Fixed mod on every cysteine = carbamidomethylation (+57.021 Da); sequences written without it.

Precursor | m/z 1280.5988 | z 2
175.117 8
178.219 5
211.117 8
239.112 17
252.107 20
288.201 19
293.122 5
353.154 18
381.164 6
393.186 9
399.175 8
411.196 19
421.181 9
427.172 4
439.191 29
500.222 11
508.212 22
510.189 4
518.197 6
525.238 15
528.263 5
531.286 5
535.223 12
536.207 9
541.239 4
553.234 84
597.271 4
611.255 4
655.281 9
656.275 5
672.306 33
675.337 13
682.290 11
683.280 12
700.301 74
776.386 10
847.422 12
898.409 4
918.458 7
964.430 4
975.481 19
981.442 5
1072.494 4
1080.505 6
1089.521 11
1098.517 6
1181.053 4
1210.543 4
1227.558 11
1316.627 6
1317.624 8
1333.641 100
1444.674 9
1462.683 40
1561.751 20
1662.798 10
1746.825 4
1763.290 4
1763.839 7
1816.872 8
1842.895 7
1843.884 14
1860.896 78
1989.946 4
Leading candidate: AETHNFPTTVEPFNGAATGSGGEIR
Probability correct: 99%
Calculated monoisotopic mass: 2559.1990 Da
Error: -6.2 ppm
Intensity explained: 86%
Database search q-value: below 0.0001
Protein match: Phosphoribosylformylglycinamidine synthase (purL, A5FAQ1)
Species: Flavobacterium johnsoniae
Order not fixed by the main ion series: A1-H4, P12-F13, G19-S20, G21-E23
What each peak is: 175.12 (y1), 288.20 (y2), 531.29 (y5), 675.34 (y7), 776.39 (y8), 847.42 (y9), 918.46 (y10), 975.48 (y11), 1089.52 (y12), 1333.64 (y14), 1462.68 (y15), 1561.75 (y16), 1662.80 (y17), 1763.84 (y18), 1860.90 (y19), 439.19 (b4), 553.23 (b5), 700.30 (b6), 1098.52 (b10), 1227.56 (b11), 1444.67 (y15-18), 1746.83 (y18-17), 1842.90 (y19-18), 1843.88 (y19-17), 1989.95 (y20-18), 421.18 (b4-18), 535.22 (b5-18), 536.21 (b5-17), 682.29 (b6-18), 683.28 (b6-17), 981.44 (b9-18), 1080.51 (b10-18), 411.20 (a4), 525.24 (a5), 672.31 (a6), 211.12 (internal TH-28), 239.11 (internal TH), 252.11 (internal HN), 353.15 (internal THN), 399.18 (internal HNF), 500.22 (internal THNF), 528.26 (internal PTTVE)

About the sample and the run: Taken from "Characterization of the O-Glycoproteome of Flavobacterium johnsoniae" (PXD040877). In terms of species, the sample is from Flavobacterium johnsoniae UW101. Recorded for this sample: strain: UW101; material: soluble fraction; extract: SDS-PAGE gel bands, trypsin digest. The protein sample was treated with trypsin for digestion. The spectra were recorded on Orbitrap Fusion Lumos.